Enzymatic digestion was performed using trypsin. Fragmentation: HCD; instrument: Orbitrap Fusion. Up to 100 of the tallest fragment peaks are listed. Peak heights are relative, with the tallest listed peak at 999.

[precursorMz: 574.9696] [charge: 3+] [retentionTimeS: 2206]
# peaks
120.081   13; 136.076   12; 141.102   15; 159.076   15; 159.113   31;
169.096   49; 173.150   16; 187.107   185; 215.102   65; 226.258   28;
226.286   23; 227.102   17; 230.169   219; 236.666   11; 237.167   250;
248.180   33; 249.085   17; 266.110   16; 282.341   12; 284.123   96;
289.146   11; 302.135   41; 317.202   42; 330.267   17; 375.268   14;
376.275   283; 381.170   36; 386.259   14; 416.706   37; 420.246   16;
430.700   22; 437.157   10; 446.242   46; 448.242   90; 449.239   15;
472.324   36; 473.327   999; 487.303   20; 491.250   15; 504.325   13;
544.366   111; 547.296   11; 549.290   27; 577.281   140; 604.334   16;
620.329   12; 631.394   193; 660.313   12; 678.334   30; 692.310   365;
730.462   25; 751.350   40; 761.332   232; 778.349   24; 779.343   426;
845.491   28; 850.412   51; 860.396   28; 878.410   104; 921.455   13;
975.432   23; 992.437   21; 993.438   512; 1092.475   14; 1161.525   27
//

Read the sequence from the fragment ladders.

Precursor: m/z 574.9696; charge: 3+; neutral mass: 1721.887 Da.

The y series goes from the C-terminus, and its starting value is water plus a proton (19.018):
y1 376.275: +357.257 = K(+229.16)
y2 473.327: +97.052 = P
y3 544.366: +71.039 = A
y4 631.394: +87.028 = S
y5 730.462: +99.068 = V
y6 845.491: +115.029 = D
Step from the last y ion to MH+: 877.40 = unidentified residues

For the b series, read from the N-terminus and start from a proton (1.007):
b1 317.202: +316.195 = S with the terminal +229.16
b2 448.242: +131.040 = M
b3 577.281: +129.039 = E
b4 692.310: +115.029 = D
b5 779.343: +87.033 = S
b6 878.410: +99.067 = V
b7 993.438: +115.028 = D

Peptide: (tmt)-SMEDSVDVSAPK(tmt) | calculated mass: 1721.891 Da.

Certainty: very high, 99%
Peak identities: y2 (473.327); b7 (993.438); b5 (779.343); b4 (692.310); y1 (376.275); y2(2+) (237.167); b5-18 (761.332); intact tag (230.169); y4 (631.394); SV internal (187.107); b3 (577.281); y3 (544.366); b6 (878.410); DSV-18 internal (284.123); b2 (448.242); VD internal (215.102); a6 (850.412); AP internal (169.096); b1 (317.202); DSV internal (302.135); a5 (751.350); SV-28 internal (159.113); b6-18 (860.396); y6 (845.491); b9-18 (1161.525); a3 (549.290); y5 (730.462); b7-18 (975.432); a2 (420.246); AP-28 internal (141.102); SA internal (159.076)